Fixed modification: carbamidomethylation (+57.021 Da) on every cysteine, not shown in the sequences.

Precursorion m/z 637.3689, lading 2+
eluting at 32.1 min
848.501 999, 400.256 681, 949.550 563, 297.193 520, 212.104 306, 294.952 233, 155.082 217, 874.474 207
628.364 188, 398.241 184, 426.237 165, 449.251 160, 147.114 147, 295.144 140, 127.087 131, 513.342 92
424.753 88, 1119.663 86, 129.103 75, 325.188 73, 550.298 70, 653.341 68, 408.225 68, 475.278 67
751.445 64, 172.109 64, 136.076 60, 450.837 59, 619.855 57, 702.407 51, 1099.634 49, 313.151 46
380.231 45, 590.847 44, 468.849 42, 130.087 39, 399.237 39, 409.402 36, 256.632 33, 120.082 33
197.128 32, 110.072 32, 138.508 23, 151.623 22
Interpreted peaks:
110.072,immonium H
127.087,a2
129.103,y1-H2O
130.087,y1-NH3
147.114,y1
155.082,b2
212.104,b3
297.193,a4
325.188,b4
398.241,a5
400.256,y4
408.225,b5-H2O
424.753,y8++
426.237,b5
449.251,int(PTHL)
475.278,y9++
513.342,y5
628.364,parent-H2O++
751.445,y7
848.501,y8
874.474,b9
949.550,y9
1119.663,y11
Candidate: GPGLTPTHLPGVK
Estimated confidence: very strong
Modified residues: none
Molecular formula: C58H96N16O16
Calculated mass: 1272.7190 Da
Cleavages seen: 8 of 12
Precursor neutral mass: 1272.723 Da
Stretches of unproven order: G1-P2, T7-H8, P10-V12

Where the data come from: Biological source: Homo sapiens. The protein sample was treated with trypsin for digestion. The spectra were recorded with HCD fragmentation.